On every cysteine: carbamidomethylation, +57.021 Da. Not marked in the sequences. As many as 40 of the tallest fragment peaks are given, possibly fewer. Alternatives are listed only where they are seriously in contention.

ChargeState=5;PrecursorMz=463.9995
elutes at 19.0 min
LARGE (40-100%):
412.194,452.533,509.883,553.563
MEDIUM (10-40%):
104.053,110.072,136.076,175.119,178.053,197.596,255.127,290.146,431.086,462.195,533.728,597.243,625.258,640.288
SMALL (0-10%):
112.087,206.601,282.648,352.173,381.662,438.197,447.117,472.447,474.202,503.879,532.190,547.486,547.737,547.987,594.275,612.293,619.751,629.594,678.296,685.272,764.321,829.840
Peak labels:
  175.12 y1 +R
  290.15 y2 +D
  462.20 y4 +GD
  625.26 y5 +Y
  381.66 y6²⁺ +H
  474.20 y8²⁺ +GQ
  678.30 y11²⁺ +HRD
  452.53 y11³⁺
  764.32 y13²⁺ +GD
  509.88 y13³⁺
  829.84 y14²⁺ +M
  553.56 y14³⁺
  597.24 y15³⁺ +M
  629.59 y16³⁺ +P
  412.19 b4-H2O
  206.60 b4-H2O²⁺
  255.13 b5-H2O²⁺
  640.29 b6-H2O
  532.19 PMMGD internal
  104.05 imm(M)
  110.07 imm(H)
  112.09 imm(R-NH3)
  136.08 imm(Y)
Ranking: {"EGSRPMMGDHRDGQHYGDDR": "99%"}
Chemical formula: C91H138N34O34S2 | Calculated mass: 2314.9556 Da | Mass error: +2.4 ppm | Bonds covered: 11 of 19 | Protein match: Scaffold attachment factor B2 (SAFB2, Q14151) | Protein positions: 785-804 | Neutral mass: 2314.961 Da | Order not fixed by the main ion series: E1-R4, G8-D9, H10-D12, G13-Q14, G17-D18

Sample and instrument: The specimen is from Homo sapiens. The enzyme used for digestion was trypsin. These are HCD spectra.